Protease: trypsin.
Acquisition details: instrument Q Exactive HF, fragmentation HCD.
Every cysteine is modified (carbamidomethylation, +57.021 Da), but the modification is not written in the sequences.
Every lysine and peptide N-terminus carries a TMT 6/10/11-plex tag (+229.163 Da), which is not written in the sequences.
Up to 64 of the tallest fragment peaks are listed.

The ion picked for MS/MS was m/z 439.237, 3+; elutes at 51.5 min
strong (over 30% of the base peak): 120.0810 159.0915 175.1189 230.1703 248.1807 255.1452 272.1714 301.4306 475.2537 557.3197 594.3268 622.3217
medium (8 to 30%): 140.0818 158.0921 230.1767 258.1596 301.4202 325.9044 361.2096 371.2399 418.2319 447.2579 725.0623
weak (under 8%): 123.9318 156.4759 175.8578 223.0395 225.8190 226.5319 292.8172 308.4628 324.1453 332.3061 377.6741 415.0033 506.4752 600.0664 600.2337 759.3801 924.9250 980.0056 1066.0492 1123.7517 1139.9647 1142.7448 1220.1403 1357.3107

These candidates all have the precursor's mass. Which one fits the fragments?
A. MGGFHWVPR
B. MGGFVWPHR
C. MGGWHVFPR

It is A, MGGFHWVPR. The b and y ion matches total 9 for A, 5 for B and 5 for C.

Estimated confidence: 0.99
Assignments:
120.0810  imm(F)
158.0921  y1-NH3
159.0915  imm(W)
175.1189  y1
230.1703  whole tag
255.1452  y2-NH3
272.1714  y2
324.1453  int HW
361.2096  b1
371.2399  y3
418.2319  b2
447.2579  a3
475.2537  b3
557.3197  y4
594.3268  a4
622.3217  b4
759.3801  b5